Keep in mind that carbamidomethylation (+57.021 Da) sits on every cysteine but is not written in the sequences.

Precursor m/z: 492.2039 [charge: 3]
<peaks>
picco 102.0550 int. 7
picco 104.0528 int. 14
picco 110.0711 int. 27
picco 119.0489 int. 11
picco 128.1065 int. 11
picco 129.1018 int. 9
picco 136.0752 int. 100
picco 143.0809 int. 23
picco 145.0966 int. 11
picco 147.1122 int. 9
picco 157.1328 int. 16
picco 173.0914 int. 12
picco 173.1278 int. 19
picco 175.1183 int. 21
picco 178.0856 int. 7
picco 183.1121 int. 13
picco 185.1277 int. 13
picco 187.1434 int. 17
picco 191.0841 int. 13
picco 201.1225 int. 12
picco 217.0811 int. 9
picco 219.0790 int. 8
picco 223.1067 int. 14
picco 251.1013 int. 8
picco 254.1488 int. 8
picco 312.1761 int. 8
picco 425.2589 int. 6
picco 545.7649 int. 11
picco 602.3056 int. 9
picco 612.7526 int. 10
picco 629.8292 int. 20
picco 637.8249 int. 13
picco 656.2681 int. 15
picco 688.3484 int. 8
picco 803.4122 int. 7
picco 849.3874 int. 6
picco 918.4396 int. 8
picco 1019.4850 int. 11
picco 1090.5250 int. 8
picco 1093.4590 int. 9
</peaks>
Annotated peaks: 102.06 imm. E | 104.05 imm. M | 110.07 imm. H | 129.10 y1-18 | 136.08 imm. Y | 147.11 y1 | 223.11 a2 | 251.10 b2 | 612.75 y10^2 | 656.27 y11^2 | 849.39 y7 | 1093.46 y9
Putative peptide: YSMDEGEMHTFK
Probability correct: 0.90
PTMs: none | Chemical formula: C63H91N15O22S2 | Backbone bonds with an ion: 5 of 11 | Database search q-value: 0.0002 | Order not shown by the fragments: D4-E5, G6-F11

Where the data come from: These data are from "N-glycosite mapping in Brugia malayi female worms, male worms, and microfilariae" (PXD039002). The sample analysed here came from Brugia malayi. Sample details: material: whole worms; time: adult male; treatment: PNGase F deglycosylation in 18O water; extract: total tryptic peptides (no enrichment). Proteolysis was carried out with trypsin. Acquired on Q Exactive.